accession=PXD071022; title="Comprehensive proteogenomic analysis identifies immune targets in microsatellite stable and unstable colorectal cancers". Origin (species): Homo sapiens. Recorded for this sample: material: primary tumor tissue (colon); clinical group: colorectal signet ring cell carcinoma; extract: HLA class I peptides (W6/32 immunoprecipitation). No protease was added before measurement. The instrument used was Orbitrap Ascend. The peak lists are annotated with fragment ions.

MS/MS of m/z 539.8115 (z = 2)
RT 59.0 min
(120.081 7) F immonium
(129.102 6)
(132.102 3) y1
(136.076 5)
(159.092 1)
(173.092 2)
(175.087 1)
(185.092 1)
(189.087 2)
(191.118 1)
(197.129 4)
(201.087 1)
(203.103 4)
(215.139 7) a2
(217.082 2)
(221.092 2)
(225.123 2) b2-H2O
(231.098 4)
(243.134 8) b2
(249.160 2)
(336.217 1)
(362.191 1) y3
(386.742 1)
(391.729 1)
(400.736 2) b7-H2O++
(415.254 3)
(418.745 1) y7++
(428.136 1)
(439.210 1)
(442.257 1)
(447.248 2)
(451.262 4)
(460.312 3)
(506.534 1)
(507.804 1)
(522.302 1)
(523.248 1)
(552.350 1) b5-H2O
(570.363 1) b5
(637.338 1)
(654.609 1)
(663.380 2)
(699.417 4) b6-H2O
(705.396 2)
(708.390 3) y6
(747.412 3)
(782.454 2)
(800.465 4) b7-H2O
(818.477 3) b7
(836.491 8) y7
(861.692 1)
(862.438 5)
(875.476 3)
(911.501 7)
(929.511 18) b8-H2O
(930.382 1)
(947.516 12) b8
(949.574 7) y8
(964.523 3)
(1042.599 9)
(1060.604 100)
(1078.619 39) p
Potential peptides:
* ELKKAFTEL - 0.99
Modified residues: none | Formula: C50H83N11O15 | Bonds covered: 7 of 8 | Protein match: Prefoldin subunit 1 (PFDN1, O60925) | Location: 8-16 | Species: Homo sapiens | Stretches of unproven order: K4-A5